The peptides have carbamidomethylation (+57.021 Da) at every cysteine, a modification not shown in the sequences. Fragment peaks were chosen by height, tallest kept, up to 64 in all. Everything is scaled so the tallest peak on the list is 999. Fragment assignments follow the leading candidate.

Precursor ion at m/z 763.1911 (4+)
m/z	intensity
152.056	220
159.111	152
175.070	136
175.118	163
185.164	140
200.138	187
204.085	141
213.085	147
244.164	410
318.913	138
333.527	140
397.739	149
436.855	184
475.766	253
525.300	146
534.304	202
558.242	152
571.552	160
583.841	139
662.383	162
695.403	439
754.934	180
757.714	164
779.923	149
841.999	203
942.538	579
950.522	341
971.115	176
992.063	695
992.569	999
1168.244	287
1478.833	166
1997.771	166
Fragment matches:
| m/z | ion |
|---|---|
| 175.070 | internal SS |
| 200.138 | internal AK |
| 244.164 | y2 |
| 397.739 | b8^2 |
| 475.766 | b10-H2O^2 |
| 525.300 | b11-H2O^2 |
| 534.304 | b11^2 |
| 583.841 | b12^2 |
| 695.403 | b7 |
| 841.999 | y16^2 |
| 942.538 | y18^2 |
| 950.522 | b10-H2O |
| 992.063 | y19^2 |
| 992.569 | y19^2 13C |
Peptide candidates:
- VAKVEPAVSSVVNSIQVLTSKAAILETAPK (0.60)
- anything else (0.40)

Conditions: Digestion enzyme: trypsin. The fragments were produced by HCD.